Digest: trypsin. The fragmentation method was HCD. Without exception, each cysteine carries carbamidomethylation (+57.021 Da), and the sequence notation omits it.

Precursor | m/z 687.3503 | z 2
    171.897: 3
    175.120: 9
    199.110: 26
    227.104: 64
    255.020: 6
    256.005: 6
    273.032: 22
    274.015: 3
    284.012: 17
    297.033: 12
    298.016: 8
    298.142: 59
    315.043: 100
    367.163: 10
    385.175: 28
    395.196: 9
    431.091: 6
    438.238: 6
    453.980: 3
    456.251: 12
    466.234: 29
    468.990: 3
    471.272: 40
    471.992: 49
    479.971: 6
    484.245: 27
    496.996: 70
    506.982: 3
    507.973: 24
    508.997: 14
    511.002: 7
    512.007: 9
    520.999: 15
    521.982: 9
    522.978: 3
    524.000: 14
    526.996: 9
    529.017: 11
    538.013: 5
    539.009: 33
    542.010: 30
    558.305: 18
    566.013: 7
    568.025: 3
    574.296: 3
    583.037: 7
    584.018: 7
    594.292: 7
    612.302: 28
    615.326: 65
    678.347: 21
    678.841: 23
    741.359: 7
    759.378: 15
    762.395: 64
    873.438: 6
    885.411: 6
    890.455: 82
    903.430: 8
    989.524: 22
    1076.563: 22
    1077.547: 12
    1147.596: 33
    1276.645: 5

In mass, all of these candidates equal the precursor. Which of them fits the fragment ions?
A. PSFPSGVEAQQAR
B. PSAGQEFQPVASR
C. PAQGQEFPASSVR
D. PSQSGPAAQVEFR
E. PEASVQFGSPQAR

E (PEASVQFGSPQAR). For the b and y ions, the match counts are 2 for A, 2 for B, 3 for C, 3 for D and 18 for E.

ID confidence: secure, 99%
Ion assignments: 175.120 is y(1) | 471.272 is y(4) | 558.305 is y(5) | 615.326 is y(6) | 762.395 is y(7) | 890.455 is y(8) | 989.524 is y(9) | 1076.563 is y(10) | 1147.596 is y(11) | 574.296 is y(11)++ | 1276.645 is y(12) | 227.104 is b(2) | 298.142 is b(3) | 385.175 is b(4) | 484.245 is b(5) | 612.302 is b(6) | 759.378 is b(7) | 903.430 is b(9) | 367.163 is b(4)-H2O | 466.234 is b(5)-H2O | 594.292 is b(6)-H2O | 741.359 is b(7)-H2O | 885.411 is b(9)-H2O | 199.110 is a(2) | 456.251 is a(5) | 678.347 is precursor-H2O++ | 678.841 is precursor-NH3++